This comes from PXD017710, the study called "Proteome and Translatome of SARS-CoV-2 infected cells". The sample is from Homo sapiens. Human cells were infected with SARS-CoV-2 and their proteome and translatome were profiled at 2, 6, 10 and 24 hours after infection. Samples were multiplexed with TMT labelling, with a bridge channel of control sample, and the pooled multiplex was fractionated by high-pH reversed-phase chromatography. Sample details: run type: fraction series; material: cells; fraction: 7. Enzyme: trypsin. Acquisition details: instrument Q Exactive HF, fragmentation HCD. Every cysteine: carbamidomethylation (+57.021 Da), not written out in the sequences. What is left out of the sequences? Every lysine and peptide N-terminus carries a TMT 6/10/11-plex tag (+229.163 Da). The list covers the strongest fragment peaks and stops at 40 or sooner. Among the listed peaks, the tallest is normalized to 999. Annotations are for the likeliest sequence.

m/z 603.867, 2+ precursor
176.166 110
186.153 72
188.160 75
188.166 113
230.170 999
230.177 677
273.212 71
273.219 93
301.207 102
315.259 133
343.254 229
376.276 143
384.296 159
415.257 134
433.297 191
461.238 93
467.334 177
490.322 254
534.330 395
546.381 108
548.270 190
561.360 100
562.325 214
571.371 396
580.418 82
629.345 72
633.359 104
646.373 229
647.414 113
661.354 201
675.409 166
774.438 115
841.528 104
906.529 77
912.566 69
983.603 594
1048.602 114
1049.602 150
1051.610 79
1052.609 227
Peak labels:
376.276  y1
433.297  y2
546.381  y3
906.529  y6
301.207  b1
461.238  b2
548.270  b3
661.354  b4
774.438  b5
273.212  a1
633.359  a4
230.170  whole tag
Candidate: ACSLLGK, 0.99
Mods: only the fixed ones; Formula: C47[13C]8H97N11[15N]2O14S; Monoisotopic mass: 1205.7208 Da; Share of listed intensity explained: 31%; Cleavages seen: 6 of 6; Protein: Aspartate--tRNA ligase, mitochondrial (DARS2, Q6PI48); Protein's organism: Homo sapiens; Neutral mass: 1205.719 Da